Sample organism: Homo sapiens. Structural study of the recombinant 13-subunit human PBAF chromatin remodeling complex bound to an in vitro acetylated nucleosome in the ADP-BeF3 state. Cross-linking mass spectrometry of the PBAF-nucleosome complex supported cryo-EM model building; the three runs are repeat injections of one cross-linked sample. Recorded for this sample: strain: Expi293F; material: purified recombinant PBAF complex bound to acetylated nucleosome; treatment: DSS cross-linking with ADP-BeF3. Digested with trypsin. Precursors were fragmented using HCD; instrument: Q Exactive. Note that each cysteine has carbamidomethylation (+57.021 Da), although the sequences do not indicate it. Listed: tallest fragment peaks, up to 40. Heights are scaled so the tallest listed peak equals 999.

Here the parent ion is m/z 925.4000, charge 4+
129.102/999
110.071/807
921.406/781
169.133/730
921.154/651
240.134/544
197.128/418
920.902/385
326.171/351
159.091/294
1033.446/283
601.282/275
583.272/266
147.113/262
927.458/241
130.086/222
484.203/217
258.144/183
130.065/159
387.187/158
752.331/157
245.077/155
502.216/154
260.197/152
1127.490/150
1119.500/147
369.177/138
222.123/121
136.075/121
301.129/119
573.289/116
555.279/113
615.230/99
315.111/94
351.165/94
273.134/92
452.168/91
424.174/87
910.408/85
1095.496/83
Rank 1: EKEDVPVEM[Oxidation]SN[Deamidated]GEPGCHYFEQLHYNDMWLK
Confidence in the match: 25%
Other contenders: EKEDVPVEMSN[Deamidated]GEPGCHYFEQLHYNDM[Oxidation]WLK, 25%; other, 50%
Measured neutral mass: 3697.571 Da
What each peak is for the leading candidate: 147.11 y1, 260.20 y2, 1119.50 y17^2, 1033.45 y25^3, 258.14 b2, 387.19 b3, 502.22 b4, 601.28 b5, 129.10 y1-H2O, 130.09 y1-NH3, 240.13 b2-H2O, 369.18 b3-H2O, 484.20 b4-H2O, 583.27 b5-H2O, 573.29 a5, 920.90 p-H2O^4, 921.15 p-NH3^4, 169.13 int(VP-CO), 197.13 int(VP), 245.08 int(ED), 273.13 int(HY-CO), 301.13 int(HY), 315.11 int(PGC), 326.17 int(PVE), 452.17 int(PGCH), 615.23 int(PGCHY), 110.07 imm H, 136.08 imm Y, 159.09 imm W, 921.41 p-NH3^4 iso1